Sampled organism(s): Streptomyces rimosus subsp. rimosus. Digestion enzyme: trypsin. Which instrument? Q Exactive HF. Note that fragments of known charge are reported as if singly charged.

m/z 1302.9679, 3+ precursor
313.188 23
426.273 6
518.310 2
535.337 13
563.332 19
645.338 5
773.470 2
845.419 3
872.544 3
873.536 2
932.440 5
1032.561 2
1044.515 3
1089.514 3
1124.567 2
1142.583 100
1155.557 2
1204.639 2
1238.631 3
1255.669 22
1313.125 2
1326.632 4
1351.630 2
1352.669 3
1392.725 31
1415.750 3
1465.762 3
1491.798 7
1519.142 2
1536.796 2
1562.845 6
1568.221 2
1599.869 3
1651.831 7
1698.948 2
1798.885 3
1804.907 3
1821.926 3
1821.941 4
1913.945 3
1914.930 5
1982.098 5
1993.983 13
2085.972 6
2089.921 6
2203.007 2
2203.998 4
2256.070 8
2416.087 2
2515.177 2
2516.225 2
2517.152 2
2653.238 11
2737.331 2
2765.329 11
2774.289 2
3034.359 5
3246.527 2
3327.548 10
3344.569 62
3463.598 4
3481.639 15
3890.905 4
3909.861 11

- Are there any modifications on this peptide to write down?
  Yes, report carbamidomethylation on C9.

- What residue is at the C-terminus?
  Arginine (R).

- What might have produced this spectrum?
  AIQIHPLVC[Carbamidomethyl]TAFNADFDGDQMAVHLPLSAEAQAEAR
Posterior probability: 0.99

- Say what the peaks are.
  313.188 is b3 | 426.273 is b4 | 535.337 is a5 | 563.332 is b5 | 645.338 is y6 | 773.470 is b7 | 845.419 is y8 | 872.544 is b8 | 873.536 is b8+i | 932.440 is y9 | 1032.561 is b9 | 1124.567 is y11-H2O | 1142.583 is y11 | 1204.639 is b11 | 1238.631 is y12-NH3 | 1255.669 is y12 | 1326.632 is b24^2 | 1392.725 is y13 | 1465.762 is b13 | 1491.798 is y14 | 1536.796 is b14 | 1562.845 is y15 | 1651.831 is b15 | 1798.885 is b16 | 1804.907 is y17-NH3 | 1821.926 is y17 | 1913.945 is b17 | 1914.930 is b17+i | 1993.983 is y19 | 2085.972 is b19 | 2256.070 is y21 | 2416.087 is b22 | 2515.177 is b23 | 2737.331 is a25 | 2765.329 is b25 | 2774.289 is y26 | 3327.548 is y31-NH3 | 3344.569 is y31 | 3463.598 is y32-H2O | 3481.639 is y32

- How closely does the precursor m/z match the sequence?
  Computed m/z 1302.9682, giving -0.3 ppm error.